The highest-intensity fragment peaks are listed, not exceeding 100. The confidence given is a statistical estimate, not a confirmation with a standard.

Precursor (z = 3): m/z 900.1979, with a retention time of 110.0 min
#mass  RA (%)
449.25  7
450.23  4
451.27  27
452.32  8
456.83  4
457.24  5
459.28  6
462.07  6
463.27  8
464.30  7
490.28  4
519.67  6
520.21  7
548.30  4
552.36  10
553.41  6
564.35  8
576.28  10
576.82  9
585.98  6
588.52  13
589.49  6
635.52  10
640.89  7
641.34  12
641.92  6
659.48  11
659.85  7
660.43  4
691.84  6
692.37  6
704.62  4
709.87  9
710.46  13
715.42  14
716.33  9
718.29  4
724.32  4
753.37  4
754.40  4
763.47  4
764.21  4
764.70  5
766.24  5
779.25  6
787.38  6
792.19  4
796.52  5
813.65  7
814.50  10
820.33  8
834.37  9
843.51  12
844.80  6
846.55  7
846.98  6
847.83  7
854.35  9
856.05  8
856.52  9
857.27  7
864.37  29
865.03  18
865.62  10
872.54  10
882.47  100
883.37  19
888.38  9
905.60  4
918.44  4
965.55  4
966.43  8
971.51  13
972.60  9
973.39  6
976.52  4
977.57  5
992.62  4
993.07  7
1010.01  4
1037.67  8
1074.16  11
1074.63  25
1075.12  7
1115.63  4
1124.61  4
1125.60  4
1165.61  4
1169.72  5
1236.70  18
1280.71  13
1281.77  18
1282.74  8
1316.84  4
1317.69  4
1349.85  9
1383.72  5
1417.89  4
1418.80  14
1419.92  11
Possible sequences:
* [+304.2071]-VALPQVGSLFTPLVQQYTK[+304.2071] isolated at M+1 (confidence 0.30)
* [+304.2071]-VALPQ[+0.9840]VGSLFTPLVQQYTK[+304.2071] (confidence 0.30)
* [+304.2071]-VALPQVGSLFTPLVQ[+0.9840]QYTK[+304.2071] (confidence 0.20)
Observed mass: 2697.572 Da (M+1 peak)
Labelled peaks for the leading candidate: 451.27 (y1), 452.32 (y1 13C), 552.36 (y2), 588.52 (b3), 589.49 (b3 13C), 709.87 (b11++), 715.42 (y3), 796.52 (b5-NH3), 814.50 (b13++), 843.51 (y4), 865.03 (y12++), 971.51 (y5), 972.60 (y5 13C), 1169.72 (b9), 1280.71 (y8), 1316.84 (b10), 1317.69 (b10 13C), 1417.89 (b11)

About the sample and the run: The sample originates from Streptomyces formicae. Sample details: material: whole-cell biomass; medium: SFM agar; time: 5 days growth. The protein sample was treated with trypsin for digestion. For these measurements the instrument was Orbitrap Eclipse and fragmentation was done by CID. Fragments were measured at unit resolution, so match them within 0.5 m/z.